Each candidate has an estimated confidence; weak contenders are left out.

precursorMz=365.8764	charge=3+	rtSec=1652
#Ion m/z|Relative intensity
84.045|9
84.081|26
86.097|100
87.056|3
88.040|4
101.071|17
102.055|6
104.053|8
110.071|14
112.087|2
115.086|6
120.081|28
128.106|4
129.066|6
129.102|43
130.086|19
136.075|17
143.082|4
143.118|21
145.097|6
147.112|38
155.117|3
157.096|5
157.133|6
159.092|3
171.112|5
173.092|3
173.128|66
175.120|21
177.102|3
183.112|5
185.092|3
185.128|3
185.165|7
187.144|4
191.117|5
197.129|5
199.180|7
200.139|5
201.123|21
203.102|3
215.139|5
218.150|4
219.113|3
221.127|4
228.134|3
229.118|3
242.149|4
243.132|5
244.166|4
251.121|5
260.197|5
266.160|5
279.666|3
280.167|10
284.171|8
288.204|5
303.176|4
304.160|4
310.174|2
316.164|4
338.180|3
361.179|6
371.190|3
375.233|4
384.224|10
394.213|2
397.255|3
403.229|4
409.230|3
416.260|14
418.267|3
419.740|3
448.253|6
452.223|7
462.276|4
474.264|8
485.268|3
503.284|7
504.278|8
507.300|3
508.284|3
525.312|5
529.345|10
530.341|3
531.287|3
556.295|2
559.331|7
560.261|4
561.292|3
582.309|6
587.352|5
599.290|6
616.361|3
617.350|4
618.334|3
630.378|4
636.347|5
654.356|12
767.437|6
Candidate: TVGALEQIHK
Confidence in the match: 99%
Other contenders: n/a
Mods: none
Calculated monoisotopic mass: 1094.6084 Da
Precursor mass error: -0.9 ppm
Explained intensity: 52%
Precursor neutral mass: 1094.607 Da
Order not fixed by the main ion series: T1-V2
Matched peaks: 84.045 E-H2O immonium | 84.081 K-NH3 immonium | 86.097 L/I immonium | 101.071 Q immonium | 102.055 E immonium | 110.071 H immonium | 129.102 y1-H2O+ | 130.086 y1-NH3+ | 147.112 y1+ | 173.128 a2+ | 183.112 b2-H2O+ | 201.123 b2+ | 228.134 int. VGA | 242.149 int. GAL | 266.160 y2-H2O+ | 284.171 y2+ | 371.190 int. LEQ | 384.224 y6++ | 397.255 y3+ | 419.740 y7++ | 448.253 y8++ | 507.300 y4-H2O+ | 508.284 y4-NH3+ | 525.312 y4+ | 636.347 y5-H2O+ | 654.356 y5+ | 767.437 y6+

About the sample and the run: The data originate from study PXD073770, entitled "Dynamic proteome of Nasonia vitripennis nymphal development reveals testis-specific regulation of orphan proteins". Sample organism: Nasonia vitripennis. Digestion was done with trypsin. The spectra were recorded on Q Exactive HF.